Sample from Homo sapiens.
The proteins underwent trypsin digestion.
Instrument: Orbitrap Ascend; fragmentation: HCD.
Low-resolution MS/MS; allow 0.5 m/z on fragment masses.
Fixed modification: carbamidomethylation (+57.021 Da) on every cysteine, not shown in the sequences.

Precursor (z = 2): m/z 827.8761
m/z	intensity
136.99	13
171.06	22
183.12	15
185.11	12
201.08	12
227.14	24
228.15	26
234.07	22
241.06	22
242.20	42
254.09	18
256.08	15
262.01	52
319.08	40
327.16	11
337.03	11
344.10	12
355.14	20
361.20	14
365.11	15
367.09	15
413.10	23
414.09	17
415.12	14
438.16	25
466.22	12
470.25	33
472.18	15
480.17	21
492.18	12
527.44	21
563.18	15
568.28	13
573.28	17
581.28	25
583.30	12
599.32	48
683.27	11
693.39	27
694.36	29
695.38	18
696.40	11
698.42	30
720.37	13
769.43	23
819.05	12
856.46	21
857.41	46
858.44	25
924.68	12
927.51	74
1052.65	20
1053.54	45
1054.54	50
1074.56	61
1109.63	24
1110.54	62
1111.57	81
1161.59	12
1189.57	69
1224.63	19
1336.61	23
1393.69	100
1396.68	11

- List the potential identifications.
  TCGFDFTGAVEDISK[Label:13C(6)15N(2)] (confidence 99%)

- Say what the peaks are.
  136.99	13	unknown
171.06	22	unknown
183.12	15	unknown
185.11	12	unknown
201.08	12	unknown
227.14	24	unknown
228.15	26	unknown
234.07	22	a2
241.06	22	unknown
242.20	42	y2
254.09	18	unknown
256.08	15	unknown
262.01	52	b2
319.08	40	b3
327.16	11	unknown
337.03	11	unknown
344.10	12	unknown
355.14	20	y3
361.20	14	unknown
365.11	15	unknown
367.09	15	unknown
413.10	23	unknown
414.09	17	unknown
415.12	14	unknown
438.16	25	a4
466.22	12	b4
470.25	33	y4
472.18	15	unknown
480.17	21	unknown
492.18	12	unknown
527.44	21	unknown
563.18	15	b5-H2O
568.28	13	unknown
573.28	17	unknown
581.28	25	b5 or y5-H2O
583.30	12	unknown
599.32	48	y5
683.27	11	unknown
693.39	27	unknown
694.36	29	unknown
695.38	18	unknown
696.40	11	unknown
698.42	30	y6
720.37	13	unknown
769.43	23	y7
819.05	12	prec-H2O^2
856.46	21	unknown
857.41	46	unknown
858.44	25	unknown
924.68	12	unknown
927.51	74	y9
1052.65	20	unknown
1053.54	45	unknown
1054.54	50	unknown
1074.56	61	y10
1109.63	24	unknown
1110.54	62	unknown
1111.57	81	unknown
1161.59	12	unknown
1189.57	69	y11
1224.63	19	unknown
1336.61	23	y12
1393.69	100	y13
1396.68	11	unknown

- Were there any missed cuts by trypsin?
  No, none.

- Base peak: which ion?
  The ion observed at m/z 1393.69 is y13. It represents the last 13 residues (GFDFTGAVEDISK), charge 1+.

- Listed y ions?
  y2, y3, y4, y5, y6, y7, y9, y10, y11, y12 and y13.